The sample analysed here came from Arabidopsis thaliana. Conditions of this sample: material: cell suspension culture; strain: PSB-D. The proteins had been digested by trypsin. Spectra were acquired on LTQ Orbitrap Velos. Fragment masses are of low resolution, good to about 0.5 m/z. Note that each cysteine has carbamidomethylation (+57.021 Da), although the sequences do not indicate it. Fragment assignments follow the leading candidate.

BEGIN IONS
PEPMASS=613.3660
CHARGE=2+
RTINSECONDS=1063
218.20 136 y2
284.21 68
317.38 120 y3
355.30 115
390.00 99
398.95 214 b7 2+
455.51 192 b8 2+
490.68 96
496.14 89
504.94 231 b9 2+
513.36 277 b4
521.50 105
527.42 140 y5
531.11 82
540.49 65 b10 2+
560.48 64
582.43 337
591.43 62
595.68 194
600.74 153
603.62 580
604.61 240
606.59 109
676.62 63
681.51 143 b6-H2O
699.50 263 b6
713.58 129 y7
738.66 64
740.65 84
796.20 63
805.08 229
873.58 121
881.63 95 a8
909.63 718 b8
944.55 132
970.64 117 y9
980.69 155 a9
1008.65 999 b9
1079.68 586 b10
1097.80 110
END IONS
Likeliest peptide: VRQEVSPIVAK
P(correct): 0.99
Modifications: none; Chemical formula: C54H96N16O16; Calculated monoisotopic mass: 1224.7190 Da; Mass error: -1.3 ppm; Bond coverage: 7 of 10; Residues whose order the peaks leave open: V1-R2, Q3-E4, V5-S6